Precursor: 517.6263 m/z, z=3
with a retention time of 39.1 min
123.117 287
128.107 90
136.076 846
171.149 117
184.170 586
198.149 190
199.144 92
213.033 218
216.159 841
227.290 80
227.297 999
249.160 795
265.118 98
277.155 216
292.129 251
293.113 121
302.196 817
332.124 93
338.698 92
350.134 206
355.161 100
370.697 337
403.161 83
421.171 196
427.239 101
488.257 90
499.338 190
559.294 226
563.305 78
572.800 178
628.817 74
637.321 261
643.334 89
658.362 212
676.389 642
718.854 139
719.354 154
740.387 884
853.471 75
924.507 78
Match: VVVGAPQEIVAANQR
Reliability: 0.90
PTMs: none | Chemical formula: C67H115N21O21 | Calculated mass: 1549.8576 Da | Error: -0.4 ppm | Source protein: Integrin alpha-M (ITGAM, P11215) | Location: 46-60
Assignments:
171.149	a(2)
199.144	b(2)
488.257	y(4)
559.294	y(5)
563.305	y(10)²⁺
658.362	y(6)

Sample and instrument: In terms of species, the sample is from Homo sapiens. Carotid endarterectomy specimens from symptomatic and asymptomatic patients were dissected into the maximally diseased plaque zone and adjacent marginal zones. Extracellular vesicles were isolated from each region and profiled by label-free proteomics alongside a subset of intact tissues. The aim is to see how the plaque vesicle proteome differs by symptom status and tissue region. The enzyme used for digestion was trypsin. MS2 spectra: HCD, acquired on Orbitrap Exploris 480.